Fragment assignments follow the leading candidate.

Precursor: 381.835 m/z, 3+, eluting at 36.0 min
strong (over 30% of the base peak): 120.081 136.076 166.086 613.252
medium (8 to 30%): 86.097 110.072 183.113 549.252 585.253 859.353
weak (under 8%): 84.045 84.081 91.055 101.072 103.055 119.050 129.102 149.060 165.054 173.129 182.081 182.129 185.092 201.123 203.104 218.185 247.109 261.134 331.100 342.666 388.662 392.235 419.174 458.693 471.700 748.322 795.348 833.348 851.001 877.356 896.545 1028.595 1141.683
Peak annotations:
mz,ion
166.086,y1
419.174,b3
613.252,b5
388.662,b6 2+
877.356,b7
549.252,b5-CH4SO
859.353,b7-H2O
585.253,a5
185.092,internal-TT-H2O
203.104,internal-TT
110.072,imm. H
120.081,imm. F
136.076,imm. Y
Top hit: M(+15.99)RDGHYTTF (confidence 0.99)
Molecular formula: C49H70N14O16S
Calculated monoisotopic mass: 1142.4815 Da
Share of listed intensity explained: 74%
Bonds covered: 5 of 8
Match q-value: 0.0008
Source protein: Ubiquitin carboxyl-terminal hydrolase 11 (USP11, P51784)
Taxon: Homo sapiens
Observed mass: 1142.483 Da
Residues whose order the peaks leave open: M1-D3, G4-H5

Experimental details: The sample material stems from Homo sapiens. Sample conditions: extract: MHC class I immunoprecipitated peptides. Measurement was carried out with no protease digestion. Analysis was carried out on orbitrap.